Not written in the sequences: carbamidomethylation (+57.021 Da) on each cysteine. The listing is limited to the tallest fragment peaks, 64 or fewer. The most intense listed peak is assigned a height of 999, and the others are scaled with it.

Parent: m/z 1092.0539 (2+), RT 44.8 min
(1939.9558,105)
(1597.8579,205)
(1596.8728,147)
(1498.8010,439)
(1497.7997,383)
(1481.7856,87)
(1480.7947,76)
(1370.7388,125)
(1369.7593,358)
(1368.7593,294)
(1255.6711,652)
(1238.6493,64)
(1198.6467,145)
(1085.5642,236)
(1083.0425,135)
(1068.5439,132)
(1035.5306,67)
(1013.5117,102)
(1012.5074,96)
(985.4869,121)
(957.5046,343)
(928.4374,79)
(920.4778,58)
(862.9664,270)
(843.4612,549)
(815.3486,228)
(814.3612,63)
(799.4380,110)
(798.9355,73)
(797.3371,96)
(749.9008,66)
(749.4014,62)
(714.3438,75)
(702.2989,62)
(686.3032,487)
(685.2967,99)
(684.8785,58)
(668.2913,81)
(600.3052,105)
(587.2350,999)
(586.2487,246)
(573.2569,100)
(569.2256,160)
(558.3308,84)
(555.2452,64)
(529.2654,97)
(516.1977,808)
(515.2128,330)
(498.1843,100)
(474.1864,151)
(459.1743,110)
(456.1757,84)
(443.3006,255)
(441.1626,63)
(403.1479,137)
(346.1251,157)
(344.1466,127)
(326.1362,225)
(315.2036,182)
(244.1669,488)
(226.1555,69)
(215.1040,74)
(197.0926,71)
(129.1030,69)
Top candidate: (+43.01)-ATENGAVELGIQNPSTDKAPK
Match confidence: 0.99
Modified residues: carbamylation on the N-terminus | Molecular formula: C91H151N27O35 | Intensity explained: 54% | Organism: Homo sapiens | Measured neutral mass: 2182.093 Da | Order not shown by the fragments: A1-N4, G5-A6, P14-T16, P20-K21
Peak labels: 244.1669 y2, 315.2036 y3, 443.3006 y4, 558.3308 y5, 843.4612 y8, 957.5046 y9, 1085.5642 y10, 1198.6467 y11, 1255.6711 y12, 1368.7593 y13, 684.8785 y13²⁺, 1497.7997 y14, 749.4014 y14²⁺, 1596.8728 y15, 798.9355 y15²⁺, 862.9664 y17²⁺, 815.3486 b8, 928.4374 b9, 1939.9558 b19, 129.1030 y1-H2O, 226.1555 y2-H2O, 1068.5439 y10-NH3, 1238.6493 y12-NH3, 569.2256 b6-H2O, 797.3371 b8-H2O, 1083.0425 parent-H2O²⁺, 529.2654 int PSTDK, 600.3052 int PSTDKA, 749.9008 y14²⁺ isotope, 799.4380 y15²⁺ isotope, 1369.7593 y13 isotope, 1498.8010 y14 isotope

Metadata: Taxon: Homo sapiens. Proteins were cut into peptides with trypsin. The experiment used HCD for fragmentation.